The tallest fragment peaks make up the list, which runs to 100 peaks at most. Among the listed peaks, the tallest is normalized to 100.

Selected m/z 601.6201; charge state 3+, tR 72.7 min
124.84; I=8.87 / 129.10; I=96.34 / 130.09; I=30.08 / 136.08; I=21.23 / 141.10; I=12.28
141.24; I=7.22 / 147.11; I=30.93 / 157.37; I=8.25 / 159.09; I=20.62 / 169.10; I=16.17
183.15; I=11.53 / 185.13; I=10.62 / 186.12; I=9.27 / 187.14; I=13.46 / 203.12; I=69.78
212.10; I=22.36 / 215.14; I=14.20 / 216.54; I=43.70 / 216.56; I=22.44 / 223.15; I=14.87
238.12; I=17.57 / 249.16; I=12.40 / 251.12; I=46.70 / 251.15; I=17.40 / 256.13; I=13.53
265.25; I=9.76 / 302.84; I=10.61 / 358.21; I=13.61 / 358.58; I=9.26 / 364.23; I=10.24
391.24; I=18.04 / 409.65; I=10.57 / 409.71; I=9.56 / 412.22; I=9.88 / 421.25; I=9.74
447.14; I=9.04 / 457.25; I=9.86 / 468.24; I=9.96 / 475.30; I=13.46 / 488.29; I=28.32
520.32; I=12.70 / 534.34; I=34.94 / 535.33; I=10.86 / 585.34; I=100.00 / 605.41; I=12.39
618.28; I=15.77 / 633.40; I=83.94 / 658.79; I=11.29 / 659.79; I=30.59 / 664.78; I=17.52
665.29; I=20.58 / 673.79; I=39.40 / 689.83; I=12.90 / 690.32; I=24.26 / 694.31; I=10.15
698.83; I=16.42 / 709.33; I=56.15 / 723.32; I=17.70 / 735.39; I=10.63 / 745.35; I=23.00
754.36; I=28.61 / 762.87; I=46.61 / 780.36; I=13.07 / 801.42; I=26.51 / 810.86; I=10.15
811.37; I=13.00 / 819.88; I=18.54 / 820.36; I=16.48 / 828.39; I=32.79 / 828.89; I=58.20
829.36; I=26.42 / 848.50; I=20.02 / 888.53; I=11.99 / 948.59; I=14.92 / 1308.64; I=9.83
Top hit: FMQTFVLAPEGSVPNK plus a calcium ion in place of two protons (+37.947 Da), site not determined
Certainty: tentative
Precursor neutral mass: 1801.838 Da
Ion assignments: 129.10 is y1-18 | 130.09 is y1-17 | 147.11 is y1 | 251.12 is a2 | 358.21 is y3 | 689.83 is y13-18^2 | 690.32 is y13-17^2 | 698.83 is y13^2 | 754.36 is b6 | 762.87 is y14^2 | 819.88 is y15-17^2 | 828.39 is y15^2 | 828.89 is y15^2 M+1

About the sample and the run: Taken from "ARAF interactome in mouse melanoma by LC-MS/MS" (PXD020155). Origin (species): Mus musculus. Experimental condition: strain: NRAS-mutated mouse melanoma cells; material: cultured melanoma cells; medium: HAM F-12 with 10% fetal bovine serum; extract: anti-ARAF immunoprecipitation, on-bead tryptic digest. Proteolysis was carried out with trypsin. Recorded with HCD fragmentation (instrument: Q Exactive HF-X).